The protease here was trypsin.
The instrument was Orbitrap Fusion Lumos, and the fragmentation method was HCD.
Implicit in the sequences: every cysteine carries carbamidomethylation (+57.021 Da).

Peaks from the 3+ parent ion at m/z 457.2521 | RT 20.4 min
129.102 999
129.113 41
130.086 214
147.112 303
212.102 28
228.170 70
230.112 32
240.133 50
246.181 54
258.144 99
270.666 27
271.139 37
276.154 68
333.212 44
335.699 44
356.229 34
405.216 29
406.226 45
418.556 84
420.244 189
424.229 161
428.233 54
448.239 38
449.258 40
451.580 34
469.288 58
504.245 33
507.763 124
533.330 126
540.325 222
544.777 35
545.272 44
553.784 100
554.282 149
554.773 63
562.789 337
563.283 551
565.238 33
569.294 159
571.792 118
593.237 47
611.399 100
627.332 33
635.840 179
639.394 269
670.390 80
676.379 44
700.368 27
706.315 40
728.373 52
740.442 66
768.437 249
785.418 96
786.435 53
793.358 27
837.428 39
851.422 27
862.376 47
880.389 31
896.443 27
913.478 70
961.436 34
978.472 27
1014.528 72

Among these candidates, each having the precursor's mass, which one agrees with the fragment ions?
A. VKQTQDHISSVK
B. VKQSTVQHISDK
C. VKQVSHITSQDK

Choice A, VKQTQDHISSVK. b and y ions that find a matching peak: 18 for A, 7 for B and 7 for C.

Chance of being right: 0.99
Peak labels:
129.102,y1-H2O
130.086,y1-NH3
147.112,y1
212.102,QT-H2O internal
228.170,b2
230.112,QT internal
246.181,y2
333.212,y3
335.699,y6^2
356.229,b3
420.244,y4
424.229,y11^3
448.239,y8-H2O^2
451.580,p-NH3^3
507.763,y9^2
533.330,y5
553.784,b10-H2O^2
554.282,b10-NH3^2
562.789,b10^2
563.283,y10-NH3^2
571.792,y10^2
627.332,y11-NH3^2
635.840,y11^2
670.390,y6
700.368,b6
785.418,y7
837.428,b7
896.443,y8-NH3
913.478,y8
1014.528,y9